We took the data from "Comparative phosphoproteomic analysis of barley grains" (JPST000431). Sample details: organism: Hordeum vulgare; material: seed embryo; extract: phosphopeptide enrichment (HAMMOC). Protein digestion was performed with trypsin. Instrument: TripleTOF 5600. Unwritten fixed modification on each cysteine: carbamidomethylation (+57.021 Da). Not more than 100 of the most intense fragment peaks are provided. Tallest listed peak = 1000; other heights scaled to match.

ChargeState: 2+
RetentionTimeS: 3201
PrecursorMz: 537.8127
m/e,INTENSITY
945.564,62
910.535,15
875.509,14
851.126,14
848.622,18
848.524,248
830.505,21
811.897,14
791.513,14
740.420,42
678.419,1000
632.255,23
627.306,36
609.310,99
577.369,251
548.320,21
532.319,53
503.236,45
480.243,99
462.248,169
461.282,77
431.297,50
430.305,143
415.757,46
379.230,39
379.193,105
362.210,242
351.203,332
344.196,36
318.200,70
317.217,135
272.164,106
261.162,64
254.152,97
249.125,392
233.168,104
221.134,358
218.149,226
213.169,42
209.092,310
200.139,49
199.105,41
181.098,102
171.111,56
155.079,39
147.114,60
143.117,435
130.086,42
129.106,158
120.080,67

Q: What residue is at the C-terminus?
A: It is lysine (K).

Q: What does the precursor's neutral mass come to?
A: M = (m/z − 1.00728) × 2 = 1073.611 Da.

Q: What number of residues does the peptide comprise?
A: 10 residues.

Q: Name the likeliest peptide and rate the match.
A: EPGITFLVAK [high, 99%]

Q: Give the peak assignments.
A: imm. F 120.08, y1-NH3 130.09, int(GI-CO) 143.12, y1 147.11, int(GI) 171.11, a2 199.11, y2-H2O 200.14, b2-H2O 209.09, y2 218.15, int(TF) 249.13, int(FL) 261.16, y3 317.22, int(ITF-H2O) 344.20, int(ITF) 362.21, b4-H2O 379.19, y8-H2O++ 415.76, y4 430.31, b5-H2O 480.24, y5 577.37, b6-H2O 627.31, y6 678.42, y7 791.51, y8-H2O 830.51, y8 848.52, y9 945.56

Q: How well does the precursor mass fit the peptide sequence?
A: Calculation gives m/z 537.8133, hence an error of -1.2 ppm.

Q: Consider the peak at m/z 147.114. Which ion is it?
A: At m/z 147.114 the ion is y1, which denotes the last residue (K), charge 1+.

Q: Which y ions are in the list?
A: y1, y2, y3, y4, y5, y6, y7, y8 and y9.

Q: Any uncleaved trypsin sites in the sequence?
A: It has none.